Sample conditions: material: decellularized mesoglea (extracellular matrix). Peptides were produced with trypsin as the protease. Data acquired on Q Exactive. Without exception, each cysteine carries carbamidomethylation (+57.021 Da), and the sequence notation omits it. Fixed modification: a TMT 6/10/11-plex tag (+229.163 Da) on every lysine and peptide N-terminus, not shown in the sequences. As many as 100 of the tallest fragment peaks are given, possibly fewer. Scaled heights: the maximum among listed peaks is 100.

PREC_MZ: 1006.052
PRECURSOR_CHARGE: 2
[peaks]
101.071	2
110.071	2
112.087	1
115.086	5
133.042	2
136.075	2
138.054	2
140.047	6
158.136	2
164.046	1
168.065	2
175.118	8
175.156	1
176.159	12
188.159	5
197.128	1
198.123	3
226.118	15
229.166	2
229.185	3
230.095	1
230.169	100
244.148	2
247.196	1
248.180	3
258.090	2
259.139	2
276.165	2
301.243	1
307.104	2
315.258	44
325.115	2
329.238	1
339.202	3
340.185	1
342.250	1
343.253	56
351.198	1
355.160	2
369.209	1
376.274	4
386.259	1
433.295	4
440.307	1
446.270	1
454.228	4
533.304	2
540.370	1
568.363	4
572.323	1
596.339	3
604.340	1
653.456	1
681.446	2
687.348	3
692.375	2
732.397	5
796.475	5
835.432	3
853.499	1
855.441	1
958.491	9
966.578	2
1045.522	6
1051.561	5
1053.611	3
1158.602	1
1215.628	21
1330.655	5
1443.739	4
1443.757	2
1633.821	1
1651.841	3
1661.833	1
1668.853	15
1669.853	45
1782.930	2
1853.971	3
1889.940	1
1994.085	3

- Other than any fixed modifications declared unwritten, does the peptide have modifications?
  No.

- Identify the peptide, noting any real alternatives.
  IPQIDGLSPEQASGITR [0.99]

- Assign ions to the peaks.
  101.071 imm(Q)
112.087 imm(R-NH3)
175.118 y1
198.123 int PQ-CO
226.118 int PQ
230.169 tag ion
259.139 y2-NH3
276.165 y2
315.258 a1
339.202 int PQI
343.253 b1
355.160 int PEQ
440.307 b2
446.270 y4
454.228 int PQID
533.304 y5
540.370 a3
568.363 b3
604.340 y6
653.456 a4
681.446 b4
732.397 y7
796.475 b5
853.499 b6
958.491 y9
966.578 b7
1045.522 y10
1053.611 b8
1158.602 y11
1215.628 y12
1330.655 y13
1443.739 y14
1668.853 y16

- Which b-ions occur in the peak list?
  b1, b2, b3, b4, b5, b6, b7 and b8.